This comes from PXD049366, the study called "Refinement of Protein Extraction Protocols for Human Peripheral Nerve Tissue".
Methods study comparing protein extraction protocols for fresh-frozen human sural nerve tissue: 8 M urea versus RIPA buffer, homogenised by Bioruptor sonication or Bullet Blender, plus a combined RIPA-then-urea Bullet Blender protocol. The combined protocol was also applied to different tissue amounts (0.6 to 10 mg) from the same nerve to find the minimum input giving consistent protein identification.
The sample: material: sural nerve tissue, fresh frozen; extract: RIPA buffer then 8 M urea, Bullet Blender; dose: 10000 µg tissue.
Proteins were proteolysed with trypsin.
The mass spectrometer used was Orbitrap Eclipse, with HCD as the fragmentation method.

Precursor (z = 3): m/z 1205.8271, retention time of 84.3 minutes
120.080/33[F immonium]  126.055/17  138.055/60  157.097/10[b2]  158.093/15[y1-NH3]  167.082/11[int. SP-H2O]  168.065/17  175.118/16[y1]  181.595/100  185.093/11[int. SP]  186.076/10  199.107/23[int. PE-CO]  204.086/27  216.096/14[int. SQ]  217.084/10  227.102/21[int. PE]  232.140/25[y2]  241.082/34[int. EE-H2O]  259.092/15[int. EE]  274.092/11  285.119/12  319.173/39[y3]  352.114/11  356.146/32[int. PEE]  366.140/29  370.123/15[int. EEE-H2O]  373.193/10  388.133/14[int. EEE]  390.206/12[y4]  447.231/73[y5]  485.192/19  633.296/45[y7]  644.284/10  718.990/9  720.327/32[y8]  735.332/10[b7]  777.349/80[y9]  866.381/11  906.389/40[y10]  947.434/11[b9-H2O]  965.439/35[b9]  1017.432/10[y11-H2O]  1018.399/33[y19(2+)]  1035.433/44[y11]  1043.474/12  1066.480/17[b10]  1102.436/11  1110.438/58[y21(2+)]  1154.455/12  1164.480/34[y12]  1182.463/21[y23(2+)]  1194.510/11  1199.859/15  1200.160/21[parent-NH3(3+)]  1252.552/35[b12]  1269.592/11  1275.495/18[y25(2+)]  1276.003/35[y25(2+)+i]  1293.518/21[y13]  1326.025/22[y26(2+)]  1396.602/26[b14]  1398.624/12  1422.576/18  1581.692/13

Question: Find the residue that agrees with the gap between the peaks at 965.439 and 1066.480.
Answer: Measured gap 101.041 versus residue mass 101.048: a match to threonine (T).

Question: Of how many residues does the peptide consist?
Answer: The peptide has 35 residues.

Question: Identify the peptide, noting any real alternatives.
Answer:
* VGFSQSEMVTGEGSPSPEEEEEEEEEGSGEGASGR (0.99)

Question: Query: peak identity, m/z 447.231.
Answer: m/z 447.231: y5, the last 5 residues (GASGR), charge 1+.

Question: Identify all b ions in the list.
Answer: b2, b7, b9, b10, b12 and b14.

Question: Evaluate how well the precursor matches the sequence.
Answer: Theoretical m/z = 1205.8272, thus error = -0.1 ppm.

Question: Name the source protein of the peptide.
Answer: Periaxin (PRX, Q9BXM0), residues 1336 to 1370.